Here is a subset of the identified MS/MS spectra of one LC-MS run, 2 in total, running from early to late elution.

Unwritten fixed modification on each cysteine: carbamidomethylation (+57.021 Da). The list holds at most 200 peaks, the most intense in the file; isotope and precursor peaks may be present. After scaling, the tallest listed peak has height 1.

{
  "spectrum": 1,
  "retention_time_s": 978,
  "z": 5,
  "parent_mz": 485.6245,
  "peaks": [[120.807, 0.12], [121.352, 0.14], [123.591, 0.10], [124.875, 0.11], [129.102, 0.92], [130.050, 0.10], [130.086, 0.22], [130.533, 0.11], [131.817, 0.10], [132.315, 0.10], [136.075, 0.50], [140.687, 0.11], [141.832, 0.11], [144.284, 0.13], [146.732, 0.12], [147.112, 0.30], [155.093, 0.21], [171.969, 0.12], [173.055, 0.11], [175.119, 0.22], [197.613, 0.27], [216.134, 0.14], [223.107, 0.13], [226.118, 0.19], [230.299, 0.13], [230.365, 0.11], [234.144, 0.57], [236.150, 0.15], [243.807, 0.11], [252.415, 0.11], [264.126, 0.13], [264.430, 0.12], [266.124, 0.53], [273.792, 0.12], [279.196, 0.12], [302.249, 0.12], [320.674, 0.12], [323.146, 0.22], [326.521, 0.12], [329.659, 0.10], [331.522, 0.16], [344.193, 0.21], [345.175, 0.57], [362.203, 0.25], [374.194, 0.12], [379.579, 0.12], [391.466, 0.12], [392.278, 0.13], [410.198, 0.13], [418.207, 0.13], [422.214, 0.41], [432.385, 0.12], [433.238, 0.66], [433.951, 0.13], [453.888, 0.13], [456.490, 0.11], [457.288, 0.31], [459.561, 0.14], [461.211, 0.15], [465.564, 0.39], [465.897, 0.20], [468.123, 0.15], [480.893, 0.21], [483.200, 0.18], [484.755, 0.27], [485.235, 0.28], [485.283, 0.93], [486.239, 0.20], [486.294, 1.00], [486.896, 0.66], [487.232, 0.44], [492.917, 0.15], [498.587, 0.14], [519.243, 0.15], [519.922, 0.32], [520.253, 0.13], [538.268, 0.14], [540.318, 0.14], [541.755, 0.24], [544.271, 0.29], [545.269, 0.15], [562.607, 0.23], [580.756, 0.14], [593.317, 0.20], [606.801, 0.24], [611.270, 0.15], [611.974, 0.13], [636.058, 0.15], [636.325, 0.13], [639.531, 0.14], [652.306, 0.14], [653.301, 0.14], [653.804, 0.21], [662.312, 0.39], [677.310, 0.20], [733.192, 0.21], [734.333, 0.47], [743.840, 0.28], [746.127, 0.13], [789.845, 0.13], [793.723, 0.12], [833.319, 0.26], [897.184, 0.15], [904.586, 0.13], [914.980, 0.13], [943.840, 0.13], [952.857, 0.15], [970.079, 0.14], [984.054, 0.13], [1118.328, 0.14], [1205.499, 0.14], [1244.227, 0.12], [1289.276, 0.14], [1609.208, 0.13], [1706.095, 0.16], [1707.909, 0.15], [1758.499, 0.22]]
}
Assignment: HQGVMVGMGQKDCYVGDEAQSK
Assignment confidence: 90%
Other contenders: none in contention
Elemental formula: C99H158N30O35S3
Cleavages seen: 9 of 21
Precursor neutral mass: 2423.086 Da
Annotation: 129.10 -> y1-H2O, 130.09 -> y1-NH3, 136.08 -> imm(Y), 147.11 -> y1, 216.13 -> y2-H2O, 234.14 -> y2, 266.12 -> b2, 323.15 -> b3, 344.19 -> y3-H2O, 345.18 -> y3-NH3, 362.20 -> y3, 422.21 -> b4, 433.24 -> y4, 544.27 -> y5-H2O, 677.31 -> y6, 734.33 -> y7

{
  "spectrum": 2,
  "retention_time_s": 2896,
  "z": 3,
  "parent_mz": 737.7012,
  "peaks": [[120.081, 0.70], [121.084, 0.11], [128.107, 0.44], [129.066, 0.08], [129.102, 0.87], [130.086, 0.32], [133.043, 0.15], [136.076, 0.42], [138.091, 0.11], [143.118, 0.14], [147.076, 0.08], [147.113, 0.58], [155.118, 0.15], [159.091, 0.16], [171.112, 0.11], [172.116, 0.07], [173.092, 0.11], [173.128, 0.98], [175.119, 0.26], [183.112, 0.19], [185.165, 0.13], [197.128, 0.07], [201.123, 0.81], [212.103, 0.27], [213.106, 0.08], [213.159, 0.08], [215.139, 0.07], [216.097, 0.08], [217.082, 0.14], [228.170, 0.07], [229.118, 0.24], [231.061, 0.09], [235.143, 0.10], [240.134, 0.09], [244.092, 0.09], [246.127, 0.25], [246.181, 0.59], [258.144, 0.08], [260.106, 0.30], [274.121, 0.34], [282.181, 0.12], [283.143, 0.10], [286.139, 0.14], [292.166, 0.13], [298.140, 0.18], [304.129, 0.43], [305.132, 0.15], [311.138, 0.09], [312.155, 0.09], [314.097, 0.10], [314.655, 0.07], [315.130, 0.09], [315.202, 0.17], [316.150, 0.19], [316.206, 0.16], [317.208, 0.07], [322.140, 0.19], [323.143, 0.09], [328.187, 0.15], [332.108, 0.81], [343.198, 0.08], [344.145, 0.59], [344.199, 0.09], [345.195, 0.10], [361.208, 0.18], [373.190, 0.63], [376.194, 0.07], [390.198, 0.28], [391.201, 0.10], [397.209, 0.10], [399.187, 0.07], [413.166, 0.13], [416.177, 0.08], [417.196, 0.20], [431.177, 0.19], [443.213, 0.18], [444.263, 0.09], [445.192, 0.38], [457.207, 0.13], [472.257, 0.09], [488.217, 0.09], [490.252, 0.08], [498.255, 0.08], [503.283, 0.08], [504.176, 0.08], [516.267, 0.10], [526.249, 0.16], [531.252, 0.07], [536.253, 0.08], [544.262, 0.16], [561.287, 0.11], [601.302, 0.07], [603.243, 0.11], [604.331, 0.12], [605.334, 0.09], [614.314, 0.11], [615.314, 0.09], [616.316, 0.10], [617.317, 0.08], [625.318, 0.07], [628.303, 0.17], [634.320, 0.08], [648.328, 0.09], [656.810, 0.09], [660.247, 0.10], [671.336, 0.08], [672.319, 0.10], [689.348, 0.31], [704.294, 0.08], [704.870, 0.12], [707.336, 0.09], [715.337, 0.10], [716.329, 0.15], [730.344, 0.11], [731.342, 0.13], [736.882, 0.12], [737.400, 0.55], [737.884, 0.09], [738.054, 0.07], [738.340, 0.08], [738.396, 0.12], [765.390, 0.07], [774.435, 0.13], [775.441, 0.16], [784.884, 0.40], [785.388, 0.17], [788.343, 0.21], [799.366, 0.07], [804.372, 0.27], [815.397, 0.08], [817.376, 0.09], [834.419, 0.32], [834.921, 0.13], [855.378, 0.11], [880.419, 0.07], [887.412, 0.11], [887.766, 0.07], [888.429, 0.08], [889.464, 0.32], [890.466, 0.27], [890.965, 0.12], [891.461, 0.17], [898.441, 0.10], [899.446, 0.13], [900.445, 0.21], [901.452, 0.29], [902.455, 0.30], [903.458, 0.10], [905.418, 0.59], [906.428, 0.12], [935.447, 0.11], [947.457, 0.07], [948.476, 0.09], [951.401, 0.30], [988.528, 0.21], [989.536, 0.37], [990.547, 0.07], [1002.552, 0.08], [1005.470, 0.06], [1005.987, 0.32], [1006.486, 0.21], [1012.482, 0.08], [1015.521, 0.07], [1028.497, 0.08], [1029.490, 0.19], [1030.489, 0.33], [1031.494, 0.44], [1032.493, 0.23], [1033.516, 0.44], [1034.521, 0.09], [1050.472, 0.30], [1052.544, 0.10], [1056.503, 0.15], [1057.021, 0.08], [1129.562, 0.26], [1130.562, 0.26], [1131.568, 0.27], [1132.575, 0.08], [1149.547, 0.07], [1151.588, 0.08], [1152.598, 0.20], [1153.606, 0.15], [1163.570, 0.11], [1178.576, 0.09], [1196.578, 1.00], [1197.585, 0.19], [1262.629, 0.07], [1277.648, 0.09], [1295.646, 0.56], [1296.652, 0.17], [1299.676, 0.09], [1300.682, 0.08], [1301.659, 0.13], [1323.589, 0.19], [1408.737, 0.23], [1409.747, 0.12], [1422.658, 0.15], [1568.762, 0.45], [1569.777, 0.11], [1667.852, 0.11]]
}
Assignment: VTDDLVCLVYKTDQAQ[Deamidated]DVK
Assignment confidence: 98%
Other contenders: none in contention
Elemental formula: C95H155N23O35S
Cleavages seen: 18 of 18
Precursor neutral mass: 2210.082 Da
Annotation: 129.10 -> y1-H2O, 130.09 -> y1-NH3, 133.04 -> imm(C(cam)), 136.08 -> imm(Y), 147.11 -> y1, 173.13 -> a2, 183.11 -> b2-H2O, 185.17 -> int. LV-CO, 201.12 -> b2, 213.16 -> int. LV, 216.10 -> int. DQ-CO, 217.08 -> int. TD, 228.17 -> y2-H2O, 229.12 -> int. DL, 231.06 -> int. DD, 244.09 -> int. DQ, 246.13 -> int. CL-CO, 246.18 -> y2, 260.11 -> int. VC, 274.12 -> int. CL, 292.17 -> int. YK, 298.14 -> b3-H2O, 314.10 -> int. TDD-H2O, 315.13 -> int. DQA, 316.15 -> b3, 328.19 -> int. DLV, 332.11 -> int. TDD, 343.20 -> y3-H2O, 344.15 -> int. DDL, 361.21 -> y3, 373.19 -> int. LVC, 413.17 -> b4-H2O, 416.18 -> int. TDQA, 431.18 -> b4, 443.21 -> int. DDLV, 445.19 -> int. TDDL, 472.26 -> int. VCLV, 488.22 -> int. DLVC, 490.25 -> y4, 516.27 -> a5, 526.25 -> b5-H2O, 536.25 -> int. CLVY, 544.26 -> b5, 561.29 -> y5, 625.32 -> b6-H2O, 648.33 -> y11²⁺, 671.34 -> y6-H2O, 672.32 -> y6-NH3, 689.35 -> y6, 704.87 -> y12²⁺, 784.88 -> y13²⁺, 785.39 -> y13²⁺ M+1, 804.37 -> y7, 834.42 -> y14²⁺, 834.92 -> y14²⁺ M+1, 887.41 -> y8-H2O, 898.44 -> b8-H2O, 905.42 -> y8, 906.43 -> y8 M+1, 948.48 -> y16²⁺, 1005.99 -> y17²⁺, 1006.49 -> y17²⁺ M+1, 1015.52 -> b9, 1033.52 -> y9, 1034.52 -> y9 M+1, 1056.50 -> y18²⁺, 1178.58 -> b10, 1196.58 -> y10, 1197.59 -> y10 M+1, 1295.65 -> y11, 1296.65 -> y11 M+1, 1408.74 -> y12, 1409.75 -> y12 M+1, 1568.76 -> y13, 1569.78 -> y13 M+1

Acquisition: The sample originates from Homo sapiens. Sample details: clinical group: histologically normal; time: fetal; material: heart; extract: basic reversed-phase peptide fractionation; method: basic reversed-phase fractionation, LTQ Orbitrap Elite; fraction: 06. Digestion protease: trypsin. Fragmentation: HCD.